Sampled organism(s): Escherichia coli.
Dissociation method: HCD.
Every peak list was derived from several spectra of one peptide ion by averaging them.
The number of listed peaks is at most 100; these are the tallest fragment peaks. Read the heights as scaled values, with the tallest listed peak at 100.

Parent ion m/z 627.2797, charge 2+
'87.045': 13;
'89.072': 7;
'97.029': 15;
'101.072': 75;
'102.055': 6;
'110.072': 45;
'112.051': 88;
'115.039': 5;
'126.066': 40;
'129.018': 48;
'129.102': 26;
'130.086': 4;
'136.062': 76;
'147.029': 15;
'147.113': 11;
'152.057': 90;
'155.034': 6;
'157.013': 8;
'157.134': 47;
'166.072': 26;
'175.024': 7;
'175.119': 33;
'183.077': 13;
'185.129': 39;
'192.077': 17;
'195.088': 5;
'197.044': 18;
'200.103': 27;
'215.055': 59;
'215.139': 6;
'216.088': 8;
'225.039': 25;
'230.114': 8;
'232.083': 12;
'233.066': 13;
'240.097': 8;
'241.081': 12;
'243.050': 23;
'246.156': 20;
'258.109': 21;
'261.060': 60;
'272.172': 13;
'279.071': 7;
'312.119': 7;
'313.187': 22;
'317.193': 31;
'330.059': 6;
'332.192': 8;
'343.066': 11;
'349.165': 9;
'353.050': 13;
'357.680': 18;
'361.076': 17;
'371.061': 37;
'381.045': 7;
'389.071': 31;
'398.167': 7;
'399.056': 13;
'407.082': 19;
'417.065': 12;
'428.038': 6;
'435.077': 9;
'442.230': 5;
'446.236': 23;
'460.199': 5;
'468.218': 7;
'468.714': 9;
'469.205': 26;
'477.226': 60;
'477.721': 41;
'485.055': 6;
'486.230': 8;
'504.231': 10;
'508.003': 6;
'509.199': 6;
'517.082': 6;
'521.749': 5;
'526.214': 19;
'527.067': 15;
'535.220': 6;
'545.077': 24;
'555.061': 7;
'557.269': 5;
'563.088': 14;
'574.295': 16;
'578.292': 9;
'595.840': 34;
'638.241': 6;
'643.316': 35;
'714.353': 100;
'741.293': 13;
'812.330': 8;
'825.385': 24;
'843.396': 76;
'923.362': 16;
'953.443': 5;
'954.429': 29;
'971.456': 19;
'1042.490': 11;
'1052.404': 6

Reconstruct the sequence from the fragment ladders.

The neutral mass is 1252.545 Da for the 2+ precursor at m/z 627.2797.

From a start of water plus a proton (19.018), the y ions read from the C-terminal end:
y1 175.119: +156.101 = R
y2 246.156: +71.037 = A
y3 317.193: +71.037 = A
y4 446.236: +129.043 = E
y5 574.295: +128.059 = Q
y6 741.293: +166.998 = S(+79.97)
y7 812.330: +71.037 = A
Delta mass, final y ion to intact peptide (MH+): 441.22 = an unassigned stretch

The b-ion series, read from the N-terminus, with a start of 1.007 (one proton):
b2 185.129: +184.122 = maybe A + L/I; order not shown
b3 313.187: +128.058 = Q
b4 442.230: +129.043 = E

Result: (184.122 Da)QEAS[Phospho]QEAAR, incomplete where a mass is shown.

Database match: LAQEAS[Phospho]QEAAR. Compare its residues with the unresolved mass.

- LA: calculated 184.121, observed 184.122
Whole peptide: calculated 1252.545 Da, measured 1252.545.

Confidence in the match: 99%
Explained peaks:
- y7-H3PO4, 714.35
- y8-H3PO4, 843.40
- imm(Q), 101.07
- a2, 157.13
- b2, 185.13
- y6-H3PO4, 643.32
- y1, 175.12
- y3, 317.19
- y4, 446.24
- b3, 313.19
- y2, 246.16
- y9-H3PO4, 971.46
- y9-H2O 2+, 526.21
- y7-H3PO4 2+, 357.68
- y5, 574.30
- y8-H2O, 923.36
- y6, 741.29
- y10-H3PO4, 1042.49
- prec-H3PO4 2+, 578.29
- y9-H3PO4 2+, 486.23
- y7, 812.33
- y9-NH3, 1052.40
- y9 2+, 535.22
- imm(E), 102.06
- b4, 442.23
- y5-NH3, 557.27
- y10-H3PO4 2+, 521.75